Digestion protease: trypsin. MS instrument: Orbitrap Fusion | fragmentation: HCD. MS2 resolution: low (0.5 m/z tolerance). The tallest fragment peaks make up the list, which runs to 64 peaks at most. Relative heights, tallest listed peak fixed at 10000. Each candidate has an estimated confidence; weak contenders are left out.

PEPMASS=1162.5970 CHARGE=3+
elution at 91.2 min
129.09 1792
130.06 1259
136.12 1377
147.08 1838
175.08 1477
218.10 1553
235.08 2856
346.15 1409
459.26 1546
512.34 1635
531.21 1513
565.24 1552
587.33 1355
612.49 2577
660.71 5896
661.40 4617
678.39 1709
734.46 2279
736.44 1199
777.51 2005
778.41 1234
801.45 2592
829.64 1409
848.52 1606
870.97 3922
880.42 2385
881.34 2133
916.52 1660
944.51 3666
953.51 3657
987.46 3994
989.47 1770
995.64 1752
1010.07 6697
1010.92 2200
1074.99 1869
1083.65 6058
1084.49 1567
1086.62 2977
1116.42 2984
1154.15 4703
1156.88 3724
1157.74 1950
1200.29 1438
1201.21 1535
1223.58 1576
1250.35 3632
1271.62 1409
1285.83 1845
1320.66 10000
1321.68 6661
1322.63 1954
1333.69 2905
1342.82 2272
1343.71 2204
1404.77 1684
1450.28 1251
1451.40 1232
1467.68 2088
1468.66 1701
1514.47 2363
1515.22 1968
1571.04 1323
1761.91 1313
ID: KLFDRYYGEVAEEGTFLFPHVADTLGALQAK
Estimated confidence: confident, 99%
Competing matches: nothing close
Modifications: none
Molecular formula: C162H241N39O47
Calculated monoisotopic mass: 3484.7667 Da
Intensity explained: 68%
Backbone bonds with an ion: 18 of 30
Measured neutral mass: 3484.769 Da
Stretches of unproven order: K1-V10, E13-G14, T24-L25, G26-A27
Peak assignments:
129.09  y1-H2O
136.12  Imm-Y
147.08  y1
218.10  y2
346.15  y3
459.26  y4
512.34  y5-H2O
587.33  y6
612.49  y12^2+
660.71  y13^2+ or b5
734.46  y14^2+
736.44  b12^2+
801.45  y8
829.64  b14^2+
870.97  b15-H2O^2+
880.42  b15^2+
916.52  y9
944.51  b16-H2O^2+
953.51  b16^2+
987.46  y10
1010.07  b17^2+ or b27^3+
1074.99  b18-NH3^2+ or b18-H2O^2+
1083.65  b18^2+
1086.62  y11
1156.88  precursor-H2O^3+
1223.58  y12
1250.35  b21^2+
1271.62  b10
1285.83  b22^2+
1320.66  y13
1321.68  y13 M+1
1342.82  b11
1343.71  b11 M+1
1404.77  y26-H2O^2+
1450.28  b25^2+
1467.68  y14
1468.66  y14 M+1
1514.47  b27^2+
1571.04  b28^2+